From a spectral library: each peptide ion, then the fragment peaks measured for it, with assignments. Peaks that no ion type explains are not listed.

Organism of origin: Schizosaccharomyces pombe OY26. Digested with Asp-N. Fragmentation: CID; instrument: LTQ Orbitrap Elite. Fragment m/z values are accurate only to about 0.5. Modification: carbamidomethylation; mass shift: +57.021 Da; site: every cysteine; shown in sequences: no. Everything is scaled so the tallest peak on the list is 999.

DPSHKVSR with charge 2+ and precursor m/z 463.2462
313.6 ... 97 y5++, 357.3 ... 88 y6++, 361.1 ... 52 y3+, 396.8 ... 119 y7-H2O++,
405.8 ... 999 y7++, 489.2 ... 77 y4+, 490.2 ... 17 y4+ 13C, 626.3 ... 35 y5+
Match confidence: 99%

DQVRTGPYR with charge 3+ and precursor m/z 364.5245
226.1 ... 40 b2-H2O+, 227.0 ... 42 b2-NH3+, 244.1 ... 130 b2+, 320.4 ... 85 b6-H2O++ or y8-H2O+++,
329.3 ... 46 b6++, 338.2 ... 42 y2+, 375.2 ... 172 y6++, 424.9 ... 999 y7++,
435.2 ... 103 y3+, 436.3 ... 30 y3+ 13C
Match confidence: 99%